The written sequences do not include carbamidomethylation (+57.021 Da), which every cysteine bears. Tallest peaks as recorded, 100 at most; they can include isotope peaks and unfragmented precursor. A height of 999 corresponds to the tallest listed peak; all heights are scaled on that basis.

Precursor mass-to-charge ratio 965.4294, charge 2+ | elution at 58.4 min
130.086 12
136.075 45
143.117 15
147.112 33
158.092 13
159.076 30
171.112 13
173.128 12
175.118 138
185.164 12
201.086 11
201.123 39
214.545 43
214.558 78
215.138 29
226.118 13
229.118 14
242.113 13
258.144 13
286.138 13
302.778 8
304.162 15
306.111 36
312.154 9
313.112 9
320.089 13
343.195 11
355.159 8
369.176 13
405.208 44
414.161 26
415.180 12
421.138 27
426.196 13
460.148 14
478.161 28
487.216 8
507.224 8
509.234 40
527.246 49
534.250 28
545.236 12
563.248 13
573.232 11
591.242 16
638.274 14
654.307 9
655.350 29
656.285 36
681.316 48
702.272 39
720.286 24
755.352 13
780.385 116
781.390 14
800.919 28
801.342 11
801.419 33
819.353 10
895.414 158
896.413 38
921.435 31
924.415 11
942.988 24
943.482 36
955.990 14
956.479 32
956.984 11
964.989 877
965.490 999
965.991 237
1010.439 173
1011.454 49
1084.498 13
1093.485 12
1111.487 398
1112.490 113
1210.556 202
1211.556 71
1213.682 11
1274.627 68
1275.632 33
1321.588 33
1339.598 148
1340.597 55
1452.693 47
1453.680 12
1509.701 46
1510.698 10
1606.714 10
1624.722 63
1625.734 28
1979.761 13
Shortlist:
1) TGM[Oxidation]DGLEVTDDVFETER [confident, 99%]
Elemental formula: C79H124N20O34S; Theoretical neutral mass: 1928.8310 Da; Precursor error: +6.9 ppm; Explained intensity: 46%; Bonds covered: 15 of 16; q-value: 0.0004; Neutral mass: 1928.844 Da; Order taken from the database: T1-G2
Annotated peaks: y1 (175.118) | y2 (304.162) | y3 (405.208) | y4 (534.250) | y5 (681.316) | y6 (780.385) | y7 (895.414) | y8 (1010.439) | y9 (1111.487) | y10 (1210.556) | y11 (1339.598) | y12 (1452.693) | y13 (1509.701) | y13(2+) (755.352) | y14 (1624.722) | b2 (159.076) | b3 (306.111) | b4 (421.138) | b5 (478.161) | b6 (591.242) | b7 (720.286) | b8 (819.353) | y1-NH3 (158.092) | y9-H2O (1093.485) | y11-H2O (1321.588) | y14-H2O (1606.714) | b3-CH4SO (242.113) | b5-CH4SO (414.161) | b5-H2O (460.148) | b6-CH4SO (527.246) | b6-H2O (573.232) | b7-CH4SO (656.285) | b7-H2O (702.272) | b8-H2O (801.342) | a6 (563.248) | int. GL-CO (143.117) | int. GL (171.112) | int. VT-CO (173.128) | int. VT (201.123) | int. EV (229.118) | int. DGL (286.138) | int. GM[Oxidation]D (320.089) | int. DGLE (415.180) | y6 iso1 (781.390) | y7 iso1 (896.413) | y9 iso1 (1112.490) | y10 iso1 (1211.556) | y11 iso1 (1340.597) | y13 iso1 (1510.698) | y14 iso1 (1625.734)

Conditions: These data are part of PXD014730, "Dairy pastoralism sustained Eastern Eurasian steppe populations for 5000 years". The peptides come from proteins digested with trypsin. MS/MS acquired on Q Exactive.